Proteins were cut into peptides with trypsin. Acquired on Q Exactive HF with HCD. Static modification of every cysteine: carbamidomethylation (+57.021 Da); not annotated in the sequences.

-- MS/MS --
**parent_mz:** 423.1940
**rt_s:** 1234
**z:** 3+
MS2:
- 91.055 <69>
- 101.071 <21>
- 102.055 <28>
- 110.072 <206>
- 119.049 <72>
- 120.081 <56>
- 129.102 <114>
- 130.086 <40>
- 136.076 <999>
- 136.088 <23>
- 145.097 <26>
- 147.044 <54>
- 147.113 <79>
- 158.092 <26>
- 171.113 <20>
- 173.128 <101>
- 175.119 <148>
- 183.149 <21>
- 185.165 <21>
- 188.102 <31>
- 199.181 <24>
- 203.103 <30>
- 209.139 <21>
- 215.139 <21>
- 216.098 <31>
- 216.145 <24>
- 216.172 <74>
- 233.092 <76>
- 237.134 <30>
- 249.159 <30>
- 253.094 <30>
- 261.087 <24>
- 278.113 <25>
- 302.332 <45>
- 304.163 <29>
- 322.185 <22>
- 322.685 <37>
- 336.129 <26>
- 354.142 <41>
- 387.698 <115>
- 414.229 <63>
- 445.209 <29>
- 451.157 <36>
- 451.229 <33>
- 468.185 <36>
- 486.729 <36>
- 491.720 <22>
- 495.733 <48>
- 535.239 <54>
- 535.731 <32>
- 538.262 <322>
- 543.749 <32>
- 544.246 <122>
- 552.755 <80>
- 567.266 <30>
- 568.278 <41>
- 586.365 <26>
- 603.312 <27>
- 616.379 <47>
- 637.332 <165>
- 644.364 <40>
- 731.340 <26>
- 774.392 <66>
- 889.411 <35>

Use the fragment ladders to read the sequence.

In neutral form, the 3+ precursor at m/z 423.1940 has a mass of 1266.560 Da.

y fragments, read from the C-terminus, starting with one water and one proton (19.018):
y1 175.119: +156.101 = R
y2 304.163: +129.044 = E
y3 451.229: +147.066 = F
y4 538.262: +87.033 = S
y5 637.332: +99.070 = V
y6 774.392: +137.060 = H
y7 889.411: +115.019 = D
Mass difference, last y ion to MH+: 378.16 = residues not identified by this step

These steps get as far as [378.16]DHVSFER, leaving the gaps open.

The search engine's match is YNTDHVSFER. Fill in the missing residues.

- YNT: calculated 378.154, observed 378.16
Whole peptide: calculated 1266.563 Da, measured 1266.560.

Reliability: 0.99
Fragment assignments: {"175.12": "y1+ +R", "304.16": "y2+ +E", "451.23": "y3+ +F", "538.26": "y4+ +S", "637.33": "y5+ +V", "774.39": "y6+ +H", "387.70": "y6++", "889.41": "y7+ +D", "445.21": "y7++", "495.73": "y8++ +T", "552.76": "y9++ +N", "278.11": "b2+ +YN", "158.09": "y1-NH3+", "486.73": "y8-H2O++", "543.75": "y9-H2O++", "544.25": "y9-NH3++", "261.09": "b2-NH3+", "188.10": "int(NT-CO)", "209.14": "int(HV-CO)", "216.10": "int(NT)", "237.13": "int(HV)", "253.09": "int(DH)", "336.13": "int(TDH-H2O)", "354.14": "int(TDH)", "468.19": "int(NTDH)", "102.06": "E immonium", "110.07": "H immonium", "120.08": "F immonium", "136.08": "Y immonium"}